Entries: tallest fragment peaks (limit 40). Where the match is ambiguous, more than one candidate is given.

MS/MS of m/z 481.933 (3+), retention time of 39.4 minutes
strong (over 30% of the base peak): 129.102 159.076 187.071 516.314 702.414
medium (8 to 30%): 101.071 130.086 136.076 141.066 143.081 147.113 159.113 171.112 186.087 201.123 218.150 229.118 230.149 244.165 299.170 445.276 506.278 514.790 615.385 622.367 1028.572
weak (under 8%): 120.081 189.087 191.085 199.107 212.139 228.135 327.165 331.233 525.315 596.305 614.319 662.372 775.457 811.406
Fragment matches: 147.11: y_1; 218.15: y_2; 331.23: y_3; 445.28: y_4; 516.31: y_5; 615.39: y_6; 702.41: y_7; 1028.57: y_10; 514.79: y_10 2+; 187.07: b_2; 614.32: b_6; 129.10: y_1-H2O; 130.09: y_1-NH3; 201.12: y_2-NH3; 506.28: y_10-NH3 2+; 596.31: b_6-H2O; 159.08: a_2; 171.11: int(VA); 186.09: int(AN); 199.11: int(PT); 212.14: int(TK-H2O); 228.14: int(NL); 230.15: int(TK); 299.17: int(ANL); 327.17: int(PTQ); 101.07: Imm-Q
Top hit: DATKPTQSVANLAK
Confidence in the match: 99%
Theoretical neutral mass: 1442.7729 Da; Explained intensity: 79%; Cleavages seen: 10 of 13; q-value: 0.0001; Organism: Marchantia polymorpha; Residues whose order the peaks leave open: D1-A2, T3-K4, P5-T6

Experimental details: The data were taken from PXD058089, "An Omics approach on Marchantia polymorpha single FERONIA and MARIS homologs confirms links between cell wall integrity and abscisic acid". The sample under study is from Marchantia polymorpha. Recorded for this sample: run type: fraction series; material: thallus with rhizoids; pooled conditions: Tak-1, Tak-2, Mpfer-1, Mpmri-1; extract: strong cation exchange fractionation; fraction: SCX fraction 5. Proteins were proteolysed with trypsin. Mass spectrometer: Q Exactive Plus. Fragmentation method: HCD.